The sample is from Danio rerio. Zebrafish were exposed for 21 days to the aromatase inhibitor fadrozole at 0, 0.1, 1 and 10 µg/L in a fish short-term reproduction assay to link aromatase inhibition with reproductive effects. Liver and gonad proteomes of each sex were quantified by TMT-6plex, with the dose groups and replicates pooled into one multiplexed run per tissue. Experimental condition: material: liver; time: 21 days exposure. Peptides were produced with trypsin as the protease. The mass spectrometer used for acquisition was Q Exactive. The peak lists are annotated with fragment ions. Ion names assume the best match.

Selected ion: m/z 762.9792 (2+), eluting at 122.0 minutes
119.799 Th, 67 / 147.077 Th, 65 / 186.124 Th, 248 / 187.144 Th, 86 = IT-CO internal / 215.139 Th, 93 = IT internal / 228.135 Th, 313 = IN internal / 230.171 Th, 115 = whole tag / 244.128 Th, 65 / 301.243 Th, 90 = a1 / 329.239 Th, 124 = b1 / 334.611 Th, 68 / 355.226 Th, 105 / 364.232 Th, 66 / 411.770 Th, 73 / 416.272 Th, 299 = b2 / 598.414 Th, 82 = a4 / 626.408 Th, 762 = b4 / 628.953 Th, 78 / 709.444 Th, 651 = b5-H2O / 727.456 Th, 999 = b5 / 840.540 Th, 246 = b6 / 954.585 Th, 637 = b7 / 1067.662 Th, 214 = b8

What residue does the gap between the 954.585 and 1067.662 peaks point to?
The difference is 113.077, which corresponds to leucine or isoleucine (L/I), residue mass 113.084.

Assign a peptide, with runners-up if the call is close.
(tmt)-VSPITINLINVL
Match confidence: 99%

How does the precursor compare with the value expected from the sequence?
-3.4 ppm, based on a calculated m/z of 762.9818.

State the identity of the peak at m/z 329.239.
m/z 329.239: b1, the first residue (V), charge 1+.

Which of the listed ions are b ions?
b1, b2, b4, b5, b6, b7 and b8.